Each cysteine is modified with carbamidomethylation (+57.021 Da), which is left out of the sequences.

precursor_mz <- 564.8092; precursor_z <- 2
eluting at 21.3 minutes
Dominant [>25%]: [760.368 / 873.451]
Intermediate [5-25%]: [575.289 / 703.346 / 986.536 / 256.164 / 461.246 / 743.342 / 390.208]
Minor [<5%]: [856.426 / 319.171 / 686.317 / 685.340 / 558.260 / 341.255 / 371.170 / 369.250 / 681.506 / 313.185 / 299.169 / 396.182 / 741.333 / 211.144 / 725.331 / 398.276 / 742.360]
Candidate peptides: {"AALIGQNAASGR": "65%", "AALLGQNAASGR": "35%"}
The I/L forms fit the peaks equally well.
Measured neutral mass: 1127.604 Da
What each peak is for the first candidate:
256.164,b3
299.169,int(IGQ)
319.171,y3
341.255,a4
369.250,b4
371.170,int(GQNA)
390.208,y4
461.246,y5
558.260,y6-NH3
575.289,y6
685.340,y7-H2O
686.317,y7-NH3
703.346,y7
742.360,y8-H2O
743.342,y8-NH3
760.368,y8
856.426,y9-NH3
873.451,y9
986.536,y10

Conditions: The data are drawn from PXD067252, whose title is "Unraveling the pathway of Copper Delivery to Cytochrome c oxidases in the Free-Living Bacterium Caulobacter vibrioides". Source organism: Caulobacter vibrioides NA1000. The protease used was trypsin. Spectra from timsTOF Pro.